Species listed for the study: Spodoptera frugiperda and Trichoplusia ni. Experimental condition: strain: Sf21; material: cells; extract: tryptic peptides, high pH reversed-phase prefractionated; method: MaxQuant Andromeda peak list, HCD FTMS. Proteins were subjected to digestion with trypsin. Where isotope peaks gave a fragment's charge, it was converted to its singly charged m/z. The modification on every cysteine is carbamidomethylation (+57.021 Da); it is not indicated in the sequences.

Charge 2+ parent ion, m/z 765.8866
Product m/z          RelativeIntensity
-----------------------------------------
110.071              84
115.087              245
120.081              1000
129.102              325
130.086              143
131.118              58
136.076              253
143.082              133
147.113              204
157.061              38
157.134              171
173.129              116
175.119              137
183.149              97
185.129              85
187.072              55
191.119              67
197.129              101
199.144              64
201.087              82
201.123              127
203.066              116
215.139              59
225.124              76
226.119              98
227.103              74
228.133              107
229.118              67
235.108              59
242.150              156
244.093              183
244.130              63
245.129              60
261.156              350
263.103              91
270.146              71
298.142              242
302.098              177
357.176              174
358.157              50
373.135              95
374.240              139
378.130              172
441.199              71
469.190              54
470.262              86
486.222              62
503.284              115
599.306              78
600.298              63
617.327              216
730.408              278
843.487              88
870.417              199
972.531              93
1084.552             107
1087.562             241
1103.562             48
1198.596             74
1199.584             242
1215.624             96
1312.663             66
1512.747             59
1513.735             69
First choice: N(deam)SIQDEILNEINK
Estimated probability: 98%
Calculated mass: 1529.7573 Da; Precursor mass error: +0.9 ppm; From protein: Nucleoside-triphosphatase THEP1 isoform X1 (LOC126912496, A0A9R0E8W6); Organism: Spodoptera frugiperda; Measured neutral mass: 1529.759 Da; Order taken from the database: N1-S2
Peak assignments: 261.156 (y2) | 129.102 (y1-H2O) | 730.408 (y6) | 298.142 (b3-H2O) | 1087.562 (y9) | 617.327 (y5) | 147.113 (y1) | 357.176 (int(IQD)) | 130.086 (y1-NH3) | 374.240 (y3) | 203.066 (b2) | 503.284 (y4) | 1215.624 (y10) | 373.135 (int(QDE)) | 972.531 (y8) | 843.487 (y7) | 470.262 (int(EILN)) | 599.306 (y5-H2O) | 1198.596 (y10-NH3) | 244.130 (y2-NH3) | 600.298 (y5-NH3) | 486.222 (int(IQDE))